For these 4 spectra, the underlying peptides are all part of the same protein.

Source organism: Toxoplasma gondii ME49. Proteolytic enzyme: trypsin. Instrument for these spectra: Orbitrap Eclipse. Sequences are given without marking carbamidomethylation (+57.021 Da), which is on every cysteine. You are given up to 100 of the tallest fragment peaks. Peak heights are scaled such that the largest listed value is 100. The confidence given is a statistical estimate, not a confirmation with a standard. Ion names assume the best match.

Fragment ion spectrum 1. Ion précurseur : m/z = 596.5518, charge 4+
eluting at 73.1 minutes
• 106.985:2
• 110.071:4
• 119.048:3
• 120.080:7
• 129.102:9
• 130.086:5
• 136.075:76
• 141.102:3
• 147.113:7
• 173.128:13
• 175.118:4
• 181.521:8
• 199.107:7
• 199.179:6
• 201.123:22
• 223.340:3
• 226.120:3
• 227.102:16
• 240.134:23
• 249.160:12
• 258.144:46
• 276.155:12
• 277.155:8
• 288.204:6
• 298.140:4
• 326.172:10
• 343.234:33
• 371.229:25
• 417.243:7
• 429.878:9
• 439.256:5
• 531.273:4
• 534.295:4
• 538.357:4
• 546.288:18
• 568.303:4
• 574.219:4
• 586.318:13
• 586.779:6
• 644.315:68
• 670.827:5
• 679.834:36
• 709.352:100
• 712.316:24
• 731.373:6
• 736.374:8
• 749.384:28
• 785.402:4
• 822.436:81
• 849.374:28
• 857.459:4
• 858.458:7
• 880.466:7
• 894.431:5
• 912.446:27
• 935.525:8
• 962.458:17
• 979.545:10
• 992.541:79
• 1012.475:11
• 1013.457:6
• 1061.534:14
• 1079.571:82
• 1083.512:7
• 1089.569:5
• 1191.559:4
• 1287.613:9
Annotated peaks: Imm-H 110.071 | y_1-H2O+ 129.102 | y_1-NH3+ 130.086 | Imm-Y 136.075 | y_1+ 147.113 | b_4-NH3++ 199.107 | b_2-H2O+ 226.120 | b_2-NH3+ 227.102 | internal YI-CO 249.160 | b_5++ 258.144 | y_2+ 276.155 | internal YI 277.155 | internal APE 298.140 | internal PEV 326.172 | y_11+++ 429.878 | internal PEVL 439.256 | y_9++ 531.273 | b_6-H2O+ 568.303 | b_6+ 586.318 | y_10-H2O++ 586.779 | y_11++ 644.315 | y_12-H2O++ 670.827 | y_12++ 679.834 | y_6+ 712.316 | b_7-H2O+ 731.373 | y_13++ 736.374 | b_7+ 749.384 | y_7+ 849.374 | b_8-H2O+ 894.431 | b_8+ 912.446 | y_8+ 962.458 | y_9+ 1061.534 | y_11+ 1287.613
Peptide matches:
1) DKIGTAYYIAPEVLHGTYDEK (99%)
Probably co-isolated: ISGLIYEEIR, 2+, precursor 596.83. Ions: y_1+ 175.118 | b_2+ 201.123 | y_2+ 288.204 | b_4+ 371.229 | y_3+ 417.243 | y_4+ 546.288 | y_5+ 709.352 | y_6+ 822.436 | y_7+ 935.525 | y_8+ 992.541 | y_9+ 1079.571

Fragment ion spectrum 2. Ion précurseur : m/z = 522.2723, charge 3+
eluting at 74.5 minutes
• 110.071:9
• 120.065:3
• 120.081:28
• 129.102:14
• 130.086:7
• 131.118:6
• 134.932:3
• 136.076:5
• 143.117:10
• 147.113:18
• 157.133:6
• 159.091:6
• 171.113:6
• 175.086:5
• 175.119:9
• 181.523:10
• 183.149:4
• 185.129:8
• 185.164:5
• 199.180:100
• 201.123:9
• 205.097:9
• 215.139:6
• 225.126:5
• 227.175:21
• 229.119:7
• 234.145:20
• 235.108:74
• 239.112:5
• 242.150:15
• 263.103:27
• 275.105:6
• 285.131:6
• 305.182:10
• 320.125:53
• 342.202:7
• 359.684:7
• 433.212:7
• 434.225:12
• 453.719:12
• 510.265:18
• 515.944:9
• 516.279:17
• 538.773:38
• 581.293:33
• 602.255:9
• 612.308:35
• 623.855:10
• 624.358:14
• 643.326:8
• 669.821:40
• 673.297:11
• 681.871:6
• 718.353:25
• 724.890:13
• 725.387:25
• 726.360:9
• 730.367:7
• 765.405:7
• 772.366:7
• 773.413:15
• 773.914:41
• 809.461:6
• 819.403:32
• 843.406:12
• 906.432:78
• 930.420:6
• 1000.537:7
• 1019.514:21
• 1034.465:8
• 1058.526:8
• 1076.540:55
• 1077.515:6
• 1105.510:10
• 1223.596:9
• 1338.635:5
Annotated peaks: Imm-H 110.071 | Imm-F 120.081 | y_1-H2O+ 129.102 | y_1-NH3+ 130.086 | internal GL-CO 143.117 | y_1+ 147.113 | internal GL 171.113 | a_2+ 199.180 | internal LS 201.123 | internal FG 205.097 | b_2+ 227.175 | internal ID 229.119 | y_2+ 234.145 | internal DF-CO 235.108 | internal TH 239.112 | internal DF 263.103 | y_3+ 305.182 | internal DFG 320.125 | b_3+ 342.202 | y_6++ 359.684 | internal IDFG 433.212 | y_4+ 434.225 | y_8++ 453.719 | y_9++ 510.265 | y_10++ 538.773 | y_5+ 581.293 | y_11++ 612.308 | y_12++ 669.821 | y_6+ 718.353 | y_13++ 726.360 | y_7+ 819.403 | y_8+ 906.432 | y_9+ 1019.514 | y_10-H2O+ 1058.526 | y_10+ 1076.540 | y_11+ 1223.596 | y_12+ 1338.635
Peptide matches:
1) IIDFGLSTHFEASK (99%)

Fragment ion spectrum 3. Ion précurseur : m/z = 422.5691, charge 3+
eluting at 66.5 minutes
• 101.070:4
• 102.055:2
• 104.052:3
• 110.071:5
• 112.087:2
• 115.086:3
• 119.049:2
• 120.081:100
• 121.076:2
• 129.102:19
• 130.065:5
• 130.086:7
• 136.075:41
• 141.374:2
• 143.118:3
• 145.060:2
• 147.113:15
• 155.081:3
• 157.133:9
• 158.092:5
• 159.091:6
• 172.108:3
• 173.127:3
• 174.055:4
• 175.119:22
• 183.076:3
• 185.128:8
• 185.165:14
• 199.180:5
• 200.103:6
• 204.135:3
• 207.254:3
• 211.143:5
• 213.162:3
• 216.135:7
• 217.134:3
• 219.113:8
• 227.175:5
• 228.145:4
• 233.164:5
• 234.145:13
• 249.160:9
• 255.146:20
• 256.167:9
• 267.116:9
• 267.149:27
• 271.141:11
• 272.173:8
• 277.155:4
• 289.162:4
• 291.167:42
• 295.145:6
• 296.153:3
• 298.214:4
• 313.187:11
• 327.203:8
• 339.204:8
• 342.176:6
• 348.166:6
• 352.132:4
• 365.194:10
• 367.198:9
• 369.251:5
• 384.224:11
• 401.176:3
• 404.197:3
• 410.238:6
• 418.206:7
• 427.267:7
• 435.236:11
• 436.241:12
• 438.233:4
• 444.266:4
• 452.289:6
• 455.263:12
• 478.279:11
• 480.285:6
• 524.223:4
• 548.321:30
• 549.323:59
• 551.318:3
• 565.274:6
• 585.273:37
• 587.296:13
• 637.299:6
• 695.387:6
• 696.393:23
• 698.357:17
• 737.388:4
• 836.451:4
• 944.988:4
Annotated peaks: Imm-Q 101.070 | Imm-M 104.052 | y_1-H2O+ 129.102 | y_1-NH3+ 130.086 | Imm-Y 136.075 | y_1+ 147.113 | a_2+ 157.133 | b_2+ 185.128 | y_2-H2O+ 216.135 | y_2+ 234.145 | internal AAL 256.167 | internal AQA 271.141 | y_3+ 291.167 | internal ALL 298.214 | b_3+ 313.187 | internal AQAA 342.176 | internal YMG 352.132 | b_4-NH3+ 367.198 | internal AALL 369.251 | b_4+ 384.224 | y_4-H2O+ 404.197 | a_5+ 427.267 | b_5-NH3+ 438.233 | b_5+ 455.263 | b_6-NH3+ 551.318 | y_5+ 585.273 | y_6+ 698.357
Peptide matches:
1) LAQAALLYMGSK (99%)

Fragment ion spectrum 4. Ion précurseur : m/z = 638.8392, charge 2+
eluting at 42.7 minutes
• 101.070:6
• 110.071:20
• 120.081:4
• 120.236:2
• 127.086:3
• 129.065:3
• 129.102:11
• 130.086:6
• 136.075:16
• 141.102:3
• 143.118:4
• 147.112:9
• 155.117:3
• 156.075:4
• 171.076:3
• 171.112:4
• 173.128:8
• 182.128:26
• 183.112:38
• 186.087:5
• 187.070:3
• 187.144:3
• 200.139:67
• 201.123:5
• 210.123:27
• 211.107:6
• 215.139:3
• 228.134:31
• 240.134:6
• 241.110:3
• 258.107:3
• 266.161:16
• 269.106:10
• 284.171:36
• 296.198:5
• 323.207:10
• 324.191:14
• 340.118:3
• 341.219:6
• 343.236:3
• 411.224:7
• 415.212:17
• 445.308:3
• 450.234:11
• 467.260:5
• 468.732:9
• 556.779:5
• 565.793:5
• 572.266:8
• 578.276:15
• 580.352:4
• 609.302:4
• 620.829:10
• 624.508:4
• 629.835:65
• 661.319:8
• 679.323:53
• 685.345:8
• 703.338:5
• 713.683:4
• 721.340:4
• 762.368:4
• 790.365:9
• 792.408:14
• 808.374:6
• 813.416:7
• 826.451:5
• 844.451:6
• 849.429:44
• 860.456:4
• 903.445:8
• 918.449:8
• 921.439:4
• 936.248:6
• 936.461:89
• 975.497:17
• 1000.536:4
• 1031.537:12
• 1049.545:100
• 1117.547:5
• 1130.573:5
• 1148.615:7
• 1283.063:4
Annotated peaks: a_1+ 101.070 | Imm-H 110.071 | y_1-H2O+ 129.102 | y_1-NH3+ 130.086 | Imm-Y 136.075 | internal GI-CO 143.118 | y_1+ 147.112 | internal GI 171.112 | internal LS-CO 173.128 | internal LS-H2O 183.112 | internal IT-CO 187.144 | a_2+ 200.139 | internal LS 201.123 | b_2-H2O+ 210.123 | b_2-NH3+ 211.107 | internal IT 215.139 | b_2+ 228.134 | internal MH-CO 241.110 | y_2-H2O+ 266.161 | internal MH 269.106 | y_2+ 284.171 | b_3-H2O+ 323.207 | b_3-NH3+ 324.191 | b_3+ 341.219 | b_4-NH3+ 411.224 | y_3+ 415.212 | b_5-H2O+ 467.260 | y_8++ 468.732 | b_10-H2O++ 556.779 | b_10++ 565.793 | y_4+ 578.276 | precursor-H2O++ 629.835 | y_5-H2O+ 661.319 | y_5+ 679.323 | y_6+ 792.408 | b_8-H2O+ 844.451 | y_7+ 849.429 | y_8-H2O+ 918.449 | y_8+ 936.461 | b_9-H2O+ 975.497 | y_9-H2O+ 1031.537 | y_9+ 1049.545 | b_10+ 1130.573 | y_10+ 1148.615
Peptide matches:
1) QVLSGITYMHK (99%)

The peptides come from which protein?
non-specific serine/threonine protein kinase (CDPK1, A0A125YH30).

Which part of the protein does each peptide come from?
QVLSGITYMHK (157-167), IIDFGLSTHFEASK (193-206), DKIGTAYYIAPEVLHGTYDEK (210-230), LAQAALLYMGSK (414-425).

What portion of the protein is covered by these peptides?
The peptides cover 58 of the 582 residues, i.e. 10%.